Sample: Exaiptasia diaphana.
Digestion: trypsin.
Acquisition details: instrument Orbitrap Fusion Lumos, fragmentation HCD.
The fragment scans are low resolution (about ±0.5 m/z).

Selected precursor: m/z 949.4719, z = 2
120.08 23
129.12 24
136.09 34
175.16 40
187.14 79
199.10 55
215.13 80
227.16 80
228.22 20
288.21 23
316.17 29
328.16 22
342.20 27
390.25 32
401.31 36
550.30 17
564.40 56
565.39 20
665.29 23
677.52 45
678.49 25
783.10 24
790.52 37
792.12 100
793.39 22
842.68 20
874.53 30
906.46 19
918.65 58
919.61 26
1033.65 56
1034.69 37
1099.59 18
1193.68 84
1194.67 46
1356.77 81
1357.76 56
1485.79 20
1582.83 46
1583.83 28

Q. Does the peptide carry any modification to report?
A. Yes, it is modified: carbamidomethylation on C7.

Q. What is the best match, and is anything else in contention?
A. DVTPEYC(cam)DQLLYLIR - 99%

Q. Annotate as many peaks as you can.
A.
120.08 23 unknown
129.12 24 unknown
136.09 34 imm(Y)
175.16 40 y1
187.14 79 a2
199.10 55 unknown
215.13 80 b2
227.16 80 unknown
228.22 20 unknown
288.21 23 y2 or a3
316.17 29 b3
328.16 22 unknown
342.20 27 unknown
390.25 32 unknown
401.31 36 y3
550.30 17 unknown
564.40 56 y4
565.39 20 y4 isotope
665.29 23 unknown
677.52 45 y5
678.49 25 y5 isotope
783.10 24 y12-H2O++
790.52 37 y6
792.12 100 y12++
793.39 22 unknown
842.68 20 y13++
874.53 30 unknown
906.46 19 unknown
918.65 58 y7
919.61 26 y7 isotope
1033.65 56 y8
1034.69 37 y8 isotope
1099.59 18 unknown
1193.68 84 y9
1194.67 46 y9 isotope
1356.77 81 y10
1357.76 56 y10 isotope
1485.79 20 y11
1582.83 46 y12
1583.83 28 y12 isotope

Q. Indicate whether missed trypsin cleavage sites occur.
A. No missed sites.

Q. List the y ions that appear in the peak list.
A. y1, y3, y4, y5, y6, y7, y8, y9, y10, y11, y12 and y13.

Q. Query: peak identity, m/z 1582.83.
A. The signal at m/z 1582.83 corresponds to y12, namely the last 12 residues (PEYCDQLLYLIR), charge 1+.